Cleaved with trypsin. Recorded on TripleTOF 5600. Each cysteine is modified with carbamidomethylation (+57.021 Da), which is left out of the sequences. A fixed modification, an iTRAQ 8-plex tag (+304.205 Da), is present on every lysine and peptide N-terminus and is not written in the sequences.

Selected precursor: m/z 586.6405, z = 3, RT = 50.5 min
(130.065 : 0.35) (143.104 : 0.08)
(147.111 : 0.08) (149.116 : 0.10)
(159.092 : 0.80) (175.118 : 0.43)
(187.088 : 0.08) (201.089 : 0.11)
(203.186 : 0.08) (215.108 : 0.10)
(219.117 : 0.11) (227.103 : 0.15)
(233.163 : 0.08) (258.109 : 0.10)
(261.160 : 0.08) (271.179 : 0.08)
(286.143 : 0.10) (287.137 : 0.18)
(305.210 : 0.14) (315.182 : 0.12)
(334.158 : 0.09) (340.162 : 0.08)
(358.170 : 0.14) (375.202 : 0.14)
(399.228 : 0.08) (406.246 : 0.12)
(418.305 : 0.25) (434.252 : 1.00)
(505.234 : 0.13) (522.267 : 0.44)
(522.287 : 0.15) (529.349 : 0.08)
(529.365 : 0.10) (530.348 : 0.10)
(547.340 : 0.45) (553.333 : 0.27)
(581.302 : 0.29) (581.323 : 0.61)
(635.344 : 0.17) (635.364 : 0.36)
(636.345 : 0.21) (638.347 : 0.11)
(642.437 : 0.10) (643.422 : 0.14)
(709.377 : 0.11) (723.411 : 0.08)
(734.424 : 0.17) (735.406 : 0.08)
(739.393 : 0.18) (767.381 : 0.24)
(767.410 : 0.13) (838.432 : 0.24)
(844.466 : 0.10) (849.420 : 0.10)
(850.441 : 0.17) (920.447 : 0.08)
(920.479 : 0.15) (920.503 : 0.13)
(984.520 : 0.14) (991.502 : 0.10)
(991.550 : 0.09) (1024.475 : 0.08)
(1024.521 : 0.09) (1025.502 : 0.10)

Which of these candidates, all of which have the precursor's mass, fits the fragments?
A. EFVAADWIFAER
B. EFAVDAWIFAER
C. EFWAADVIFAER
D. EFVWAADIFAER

Pick C, EFWAADVIFAER. b and y ions matched: 6 for A, 6 for B, 12 for C and 6 for D.

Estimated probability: 99%
Marked peaks: immonium W 159.092, y1 175.118, int(IF-CO) 233.163, int(AAD) 258.109, int(IF) 261.160, y2-NH3 287.137, tag ion 305.210, y3-NH3 358.170, y3 375.202, b1 434.252, y4-NH3 505.234, y4 522.267, a2 553.333, b2 581.323, y5 635.344, y6 734.424, b3 767.410, b4 838.432, y8 920.479, y9 991.502, b6 1024.521